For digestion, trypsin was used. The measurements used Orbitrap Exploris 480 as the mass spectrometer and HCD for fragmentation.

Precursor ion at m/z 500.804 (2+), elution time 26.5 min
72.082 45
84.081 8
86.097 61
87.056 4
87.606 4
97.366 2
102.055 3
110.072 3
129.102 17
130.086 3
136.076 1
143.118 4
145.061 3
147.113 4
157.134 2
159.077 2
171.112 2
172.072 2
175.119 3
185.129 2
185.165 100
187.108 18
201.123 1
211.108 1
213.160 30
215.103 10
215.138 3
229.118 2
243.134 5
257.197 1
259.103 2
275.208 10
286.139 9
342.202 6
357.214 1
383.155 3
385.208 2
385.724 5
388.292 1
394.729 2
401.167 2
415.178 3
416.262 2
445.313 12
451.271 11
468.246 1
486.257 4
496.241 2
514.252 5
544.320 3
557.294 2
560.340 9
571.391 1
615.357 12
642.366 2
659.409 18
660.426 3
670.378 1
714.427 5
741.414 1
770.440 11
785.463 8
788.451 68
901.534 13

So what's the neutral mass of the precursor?
Result 999.593 Da; calc: (m/z − 1.00728) × 2.

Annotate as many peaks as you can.
  147.113 y1
  275.208 y2
  388.292 y3
  445.313 y4
  560.340 y5
  659.409 y6
  788.451 y7
  394.729 y7^2
  901.534 y8
  451.271 y8^2
  213.160 b2
  342.202 b3
  129.102 y1-H2O
  130.086 y1-NH3
  257.197 y2-H2O
  770.440 y7-H2O
  385.724 y7-H2O^2
  185.165 a2
  143.118 int GL-CO
  171.112 int GL
  201.123 int EV-CO
  211.108 int EV-H2O
  215.138 int IE-CO
  229.118 int EV
  243.134 int IE
  401.167 int EVDG
  72.082 imm V
  84.081 imm K-NH3
  86.097 imm L/I
  102.055 imm E

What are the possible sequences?
VIEVDGLKK
ID confidence: near certain, 99%
Likely also present: DVAVAQIQR, 2+, precursor 500.28. Ions: y1 175.119, b2 215.103, b3 286.139, b4 385.208, y3 416.262, y4 544.320, y5 615.357, y6 714.427, y7 785.463